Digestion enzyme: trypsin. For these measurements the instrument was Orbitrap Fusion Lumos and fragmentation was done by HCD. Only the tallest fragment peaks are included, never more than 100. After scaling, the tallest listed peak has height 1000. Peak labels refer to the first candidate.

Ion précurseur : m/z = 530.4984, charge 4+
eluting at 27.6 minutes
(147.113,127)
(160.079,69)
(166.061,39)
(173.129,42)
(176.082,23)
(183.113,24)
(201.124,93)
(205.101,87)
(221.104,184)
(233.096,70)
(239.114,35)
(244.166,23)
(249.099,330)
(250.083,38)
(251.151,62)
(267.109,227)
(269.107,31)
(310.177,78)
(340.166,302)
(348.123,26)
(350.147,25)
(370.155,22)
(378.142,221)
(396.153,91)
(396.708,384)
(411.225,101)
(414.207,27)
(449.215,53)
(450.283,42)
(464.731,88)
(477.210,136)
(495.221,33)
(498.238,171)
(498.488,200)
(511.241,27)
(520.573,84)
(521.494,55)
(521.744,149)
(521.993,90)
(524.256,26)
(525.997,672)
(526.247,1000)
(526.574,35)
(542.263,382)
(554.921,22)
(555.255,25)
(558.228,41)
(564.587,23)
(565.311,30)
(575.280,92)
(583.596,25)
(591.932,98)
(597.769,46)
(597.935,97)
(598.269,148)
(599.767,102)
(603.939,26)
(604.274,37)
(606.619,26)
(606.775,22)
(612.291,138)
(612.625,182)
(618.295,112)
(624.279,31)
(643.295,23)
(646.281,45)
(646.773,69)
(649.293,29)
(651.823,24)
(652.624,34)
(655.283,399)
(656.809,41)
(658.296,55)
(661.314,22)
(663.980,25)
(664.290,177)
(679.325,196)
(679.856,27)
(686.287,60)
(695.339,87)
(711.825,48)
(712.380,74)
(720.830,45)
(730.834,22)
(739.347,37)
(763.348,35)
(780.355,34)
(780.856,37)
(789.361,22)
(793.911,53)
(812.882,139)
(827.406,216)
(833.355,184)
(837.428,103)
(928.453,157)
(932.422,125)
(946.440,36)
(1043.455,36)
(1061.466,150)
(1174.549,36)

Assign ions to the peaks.
y1 (147.113), internal MT-CO (205.101), internal MT (233.096), a2 (239.114), b2-H2O (249.099), internal LH (251.151), b2 (267.109), internal HM (269.107), y2 (310.177), y5^2 (340.166), internal HMT (370.155), b3-H2O (378.142), b3 (396.153), y6^2 (396.708), y3 (411.225), b4-H2O (477.210), b4 (495.221), y16^4 (498.238), y16^4 iso1 (498.488), y8^2 (511.241), y4-H2O (524.256), precursor-H2O^4 (525.997), precursor-NH3^4 (526.247), b13^3 (526.574), y4 (542.263), y14^3 (575.280), b10-H2O^2 (597.769), b15^3 (603.939), b15^3 iso1 (604.274), b10^2 (606.775), y15^3 (618.295), b5-H2O (624.279), b11-H2O^2 (655.283), b16^3 (658.296), y5-H2O (661.314), y16^3 (663.980), b11^2 (664.290), y5 (679.325), b12-H2O^2 (711.825), b12^2 (720.830), y12-NH3^2 (730.834), y12^2 (739.347), b13-H2O^2 (780.355), b13-H2O^2 iso1 (780.856), b13^2 (789.361), y13^2 (812.882), y9-NH3 (1061.466)

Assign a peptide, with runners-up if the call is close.
EHEVFQRDGNDLHMTYK
Confidence: almost certain, 99%